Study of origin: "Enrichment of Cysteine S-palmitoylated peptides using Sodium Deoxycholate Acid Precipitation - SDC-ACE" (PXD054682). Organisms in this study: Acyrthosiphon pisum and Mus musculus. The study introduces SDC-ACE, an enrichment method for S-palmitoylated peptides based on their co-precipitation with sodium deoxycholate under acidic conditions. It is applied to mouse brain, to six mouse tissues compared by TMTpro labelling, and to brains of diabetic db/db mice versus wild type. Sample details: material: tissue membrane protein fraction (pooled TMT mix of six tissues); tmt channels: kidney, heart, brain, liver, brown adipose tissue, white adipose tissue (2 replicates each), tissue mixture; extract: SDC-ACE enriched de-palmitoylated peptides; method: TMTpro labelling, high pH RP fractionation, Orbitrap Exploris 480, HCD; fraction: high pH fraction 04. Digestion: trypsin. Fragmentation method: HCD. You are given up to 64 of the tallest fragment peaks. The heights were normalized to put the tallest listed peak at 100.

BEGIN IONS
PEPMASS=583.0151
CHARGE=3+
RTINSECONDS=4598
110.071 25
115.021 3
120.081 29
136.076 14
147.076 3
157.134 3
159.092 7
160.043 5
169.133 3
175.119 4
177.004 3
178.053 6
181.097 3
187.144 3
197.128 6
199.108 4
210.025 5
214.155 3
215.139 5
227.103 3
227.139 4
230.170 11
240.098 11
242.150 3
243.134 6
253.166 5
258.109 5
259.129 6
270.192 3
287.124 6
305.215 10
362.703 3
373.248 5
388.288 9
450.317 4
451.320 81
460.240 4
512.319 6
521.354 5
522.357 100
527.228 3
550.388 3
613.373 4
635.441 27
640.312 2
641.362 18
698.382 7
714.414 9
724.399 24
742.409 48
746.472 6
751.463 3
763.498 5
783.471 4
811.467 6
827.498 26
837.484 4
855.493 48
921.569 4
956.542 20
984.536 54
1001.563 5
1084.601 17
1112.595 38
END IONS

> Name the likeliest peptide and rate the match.
IRLEETLEQLAK[+304.2071]
ID confidence: 99%

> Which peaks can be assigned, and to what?
y(2) 522.357 | y(1) 451.320 | b(8) 984.536 | b(7) 855.493 | b(6) 742.409 | b(9) 1112.595 | y(3) 635.441 | a(7) 827.498 | b(6)-H2O 724.399 | a(8) 956.542 | b(5) 641.362 | a(9) 1084.601 | internal-EQ-H2O 240.098 | cleaved tag 305.215 | a(6) 714.414 | y(4)-NH3 746.472 | internal-LE 243.134 | internal-TL-H2O 197.128 | b(4) 512.319 | internal-TL 215.139 | internal-EQ 258.109 | b(2)-NH3 253.166 | y(4) 763.498 | b(7)-H2O 837.484 | internal-QL-CO 214.155 | internal-TL-CO 187.144 | b(6)-H2O^2+ 362.703 | internal-QL 242.150 | b(2) 270.192